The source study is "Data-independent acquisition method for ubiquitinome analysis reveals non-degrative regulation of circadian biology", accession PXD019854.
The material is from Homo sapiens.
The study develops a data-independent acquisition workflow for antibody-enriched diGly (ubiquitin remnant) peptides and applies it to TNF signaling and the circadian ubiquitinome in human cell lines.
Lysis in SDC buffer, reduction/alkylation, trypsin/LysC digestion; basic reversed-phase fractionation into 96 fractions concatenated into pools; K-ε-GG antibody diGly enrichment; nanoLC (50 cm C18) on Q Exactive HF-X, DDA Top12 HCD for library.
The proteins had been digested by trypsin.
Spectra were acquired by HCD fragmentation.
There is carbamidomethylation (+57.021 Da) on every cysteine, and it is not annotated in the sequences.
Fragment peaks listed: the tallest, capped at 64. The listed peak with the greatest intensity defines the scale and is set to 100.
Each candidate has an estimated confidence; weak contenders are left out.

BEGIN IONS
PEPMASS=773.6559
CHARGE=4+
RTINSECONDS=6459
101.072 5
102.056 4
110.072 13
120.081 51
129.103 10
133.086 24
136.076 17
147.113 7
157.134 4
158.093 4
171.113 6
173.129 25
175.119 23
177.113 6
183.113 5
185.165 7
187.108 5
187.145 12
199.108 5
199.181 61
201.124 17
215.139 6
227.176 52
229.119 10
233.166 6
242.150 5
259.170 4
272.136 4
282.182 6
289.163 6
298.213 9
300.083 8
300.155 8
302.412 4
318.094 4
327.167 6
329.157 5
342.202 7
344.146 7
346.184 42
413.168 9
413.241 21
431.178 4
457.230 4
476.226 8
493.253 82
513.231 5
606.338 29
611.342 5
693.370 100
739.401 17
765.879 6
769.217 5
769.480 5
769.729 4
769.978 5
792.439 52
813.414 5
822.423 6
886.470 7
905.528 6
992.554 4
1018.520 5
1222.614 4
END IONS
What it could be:
1. LLADPTGAFGK[+114.0429]ETDLLLDDSLVSIFGNR: 99%
Modifications: a diglycine remnant of ubiquitin on K11 | Formula: C137H219N35O46 | Share of listed intensity explained: 81% | Backbone bonds with an ion: 18 of 27 | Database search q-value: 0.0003 | Precursor neutral mass: 3090.594 Da
Peak labels:
m/z 102.056: E immonium
m/z 120.081: F immonium
m/z 158.093: y1-NH3
m/z 171.113: int. PT-CO
m/z 173.129: int. SL-CO
m/z 175.119: y1
m/z 183.113: int. SL-H2O
m/z 187.108: int. VS
m/z 199.108: int. PT
m/z 199.181: a2
m/z 201.124: int. SL
m/z 227.176: b2
m/z 229.119: int. DL
m/z 272.136: y2-NH3
m/z 289.163: y2
m/z 298.213: b3
m/z 300.083: int. DDS-H2O
m/z 300.155: int. LAD
m/z 318.094: int. DDS
m/z 327.167: int. PTGA
m/z 329.157: y3-NH3
m/z 342.202: int. DLL
m/z 344.146: int. LDD
m/z 346.184: y3
m/z 413.241: b4
m/z 431.178: int. LDDS
m/z 457.230: int. LLDD
m/z 476.226: y4-NH3
m/z 493.253: y4
m/z 606.338: y5
m/z 611.342: b6
m/z 693.370: y6
m/z 739.401: b8
m/z 765.879: b14^2
m/z 792.439: y7
m/z 813.414: b15-H2O^2
m/z 822.423: b15^2
m/z 886.470: b9
m/z 905.528: y8
m/z 992.554: y9
m/z 1222.614: y11